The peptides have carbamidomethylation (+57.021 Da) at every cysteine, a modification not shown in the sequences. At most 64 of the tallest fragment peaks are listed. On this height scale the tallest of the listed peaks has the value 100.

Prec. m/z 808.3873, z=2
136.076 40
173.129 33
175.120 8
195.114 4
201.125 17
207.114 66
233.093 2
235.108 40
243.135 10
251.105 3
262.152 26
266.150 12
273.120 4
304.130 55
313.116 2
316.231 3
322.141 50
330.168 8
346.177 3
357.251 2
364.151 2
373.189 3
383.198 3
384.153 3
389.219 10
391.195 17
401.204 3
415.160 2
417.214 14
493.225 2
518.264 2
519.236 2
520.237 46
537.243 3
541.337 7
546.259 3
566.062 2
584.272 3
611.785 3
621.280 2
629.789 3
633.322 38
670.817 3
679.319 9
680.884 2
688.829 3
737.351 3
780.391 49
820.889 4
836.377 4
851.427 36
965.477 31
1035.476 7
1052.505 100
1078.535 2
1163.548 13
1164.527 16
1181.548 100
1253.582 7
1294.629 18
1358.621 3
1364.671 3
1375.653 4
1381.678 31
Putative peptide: AYSIESNAFIEESR (99%)
Elemental formula: C70H106N18O26 | Calculated mass: 1614.7526 Da | Mass error: +4.6 ppm | Share of listed intensity explained: 85% | Bond coverage: 12 of 13 | Protein match: Protein Smaug homolog 2 (SAMD4B, Q5PRF9) | Protein positions: 110-123 | Protein's organism: Homo sapiens | Precursor neutral mass: 1614.760 Da | Order taken from the database: A1-Y2
Peak assignments: y1 +R 175.120; y2 +S 262.152; y3 +E 391.195; y4 +E 520.237; y5 +I 633.322; y6 +F 780.391; y7 +A 851.427; y8 +N 965.477; y9 +S 1052.505; y10 +E 1181.548; y11 +I 1294.629; b2 +AY 235.108; b3 +S 322.141; b8 836.377; y3-H2O 373.189; y9-NH3 1035.476; y10-H2O 1163.548; y10-NH3 1164.527; b3-H2O 304.130; b4-H2O 417.214; b5-H2O 546.259; b10-H2O 1078.535; a2 207.114; SI-CO internal 173.129; SI internal 201.125; YS-H2O internal 233.093; IE internal 243.135; YS internal 251.105; SNA internal 273.120; SIE internal 330.168; imm. Y 136.076

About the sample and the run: The analysed material came from Homo sapiens. These are HCD spectra.